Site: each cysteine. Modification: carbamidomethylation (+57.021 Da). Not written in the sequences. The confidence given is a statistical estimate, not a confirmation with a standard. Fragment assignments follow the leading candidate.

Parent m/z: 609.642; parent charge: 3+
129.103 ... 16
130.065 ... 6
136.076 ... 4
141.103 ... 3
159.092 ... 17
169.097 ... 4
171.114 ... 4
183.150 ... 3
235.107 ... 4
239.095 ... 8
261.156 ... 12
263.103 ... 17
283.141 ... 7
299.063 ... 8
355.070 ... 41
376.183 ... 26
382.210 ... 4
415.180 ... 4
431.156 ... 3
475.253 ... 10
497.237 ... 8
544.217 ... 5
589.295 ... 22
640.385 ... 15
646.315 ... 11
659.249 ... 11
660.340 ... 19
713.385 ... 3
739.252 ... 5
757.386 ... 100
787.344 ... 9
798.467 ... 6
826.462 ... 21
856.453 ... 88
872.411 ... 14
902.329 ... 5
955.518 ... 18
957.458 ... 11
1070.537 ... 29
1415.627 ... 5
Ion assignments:
mz,ion
261.156,y3
376.183,y4
475.253,y5
589.295,y6
757.386,y8
872.411,y9
1415.627,y13
171.114,b2
640.385,b6
826.462,b7
1070.537,b9
129.103,y1-H2O
798.467,a7
141.103,PA-CO internal
169.097,PA internal
283.141,PAN internal
382.210,PANV internal
415.180,PMW internal
431.156,WED internal
497.237,PANVN(deam) internal
659.249,PMWED internal
159.092,W immonium
Match: LGIKPMWEDPANVN(deam)GGK
Probability correct: 0.99
Modified residues: deamidation on N14 | Elemental formula: C81H127N21O25S | Intensity explained: 56% | Bond coverage: 10 of 16 | Neutral mass: 1825.904 Da | Stretches of unproven order: L1-G2, I3-K4, P5-M6, P10-A11, G15-K17

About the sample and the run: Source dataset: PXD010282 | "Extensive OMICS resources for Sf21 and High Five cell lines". The study's record names Spodoptera frugiperda and Trichoplusia ni. The sample: strain: High Five; material: cells; extract: tryptic peptides, high pH reversed-phase prefractionated; method: MaxQuant Andromeda peak list, HCD FTMS. The enzyme used for digestion was trypsin. The software merged each recognised isotope cluster into one peak at charge 1.